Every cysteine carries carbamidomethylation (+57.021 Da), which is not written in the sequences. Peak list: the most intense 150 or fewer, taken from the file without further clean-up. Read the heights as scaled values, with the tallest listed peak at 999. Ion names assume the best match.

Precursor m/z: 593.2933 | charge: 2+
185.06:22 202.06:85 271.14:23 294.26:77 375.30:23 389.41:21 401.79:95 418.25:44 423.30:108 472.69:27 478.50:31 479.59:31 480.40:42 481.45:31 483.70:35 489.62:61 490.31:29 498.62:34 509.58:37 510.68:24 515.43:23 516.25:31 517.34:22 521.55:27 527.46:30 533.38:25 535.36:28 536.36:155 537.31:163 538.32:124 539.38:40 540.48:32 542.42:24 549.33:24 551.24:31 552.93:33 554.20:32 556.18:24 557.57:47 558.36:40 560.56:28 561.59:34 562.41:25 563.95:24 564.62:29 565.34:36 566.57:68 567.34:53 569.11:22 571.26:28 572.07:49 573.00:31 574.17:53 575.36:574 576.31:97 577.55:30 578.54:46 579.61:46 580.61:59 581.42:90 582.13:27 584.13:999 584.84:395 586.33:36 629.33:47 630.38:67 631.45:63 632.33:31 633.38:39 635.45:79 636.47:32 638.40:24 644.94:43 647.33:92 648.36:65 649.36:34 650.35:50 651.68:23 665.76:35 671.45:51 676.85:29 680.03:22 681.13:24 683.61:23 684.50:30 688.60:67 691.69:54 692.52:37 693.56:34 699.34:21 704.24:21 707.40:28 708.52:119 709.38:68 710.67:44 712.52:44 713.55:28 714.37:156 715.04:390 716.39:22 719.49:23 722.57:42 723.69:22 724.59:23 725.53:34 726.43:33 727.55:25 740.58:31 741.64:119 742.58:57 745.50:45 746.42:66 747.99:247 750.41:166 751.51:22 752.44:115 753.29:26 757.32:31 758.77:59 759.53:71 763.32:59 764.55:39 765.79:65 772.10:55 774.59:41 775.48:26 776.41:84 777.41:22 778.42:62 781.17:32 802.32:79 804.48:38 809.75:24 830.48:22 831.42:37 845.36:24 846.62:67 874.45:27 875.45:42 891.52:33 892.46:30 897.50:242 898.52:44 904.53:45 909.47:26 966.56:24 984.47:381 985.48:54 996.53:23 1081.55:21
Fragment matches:
m/z 294.26: y2+ +FK
m/z 423.30: y3+ +E
m/z 536.36: y4+ +L
m/z 635.45: y5+ +V
m/z 750.41: y6+ +D
m/z 897.50: y7+ +F
m/z 984.47: y8+ +S
m/z 202.06: b2+ +NS
m/z 551.24: b5+ +SFD
m/z 650.35: b6+ +V
m/z 763.32: b7+ +L
m/z 966.56: y8-H2O+
m/z 185.06: b2-NH3+
m/z 271.14: b3-H2O+
m/z 418.25: b4-H2O+
m/z 874.45: b8-H2O+
m/z 875.45: b8-NH3+
m/z 584.13: prec-H2O++
m/z 636.47: y5+ isotope
m/z 751.51: y6+ isotope
m/z 898.52: y7+ isotope
m/z 985.48: y8+ isotope
Possible peptides: {"NSSFDVLEFK": 0.99}
Elemental formula: C54H80N12O18; Calculated monoisotopic mass: 1184.5714 Da; Mass error: +0.6 ppm

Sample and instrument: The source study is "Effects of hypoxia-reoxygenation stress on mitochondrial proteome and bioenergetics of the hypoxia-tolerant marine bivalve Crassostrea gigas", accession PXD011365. Sample origin: Magallana gigas. Conditions of this sample: material: gill mitochondria; extract: phosphoprotein-enriched mitochondrial proteins. Cleaved with trypsin. Fragment masses are of low resolution, good to about 0.5 m/z.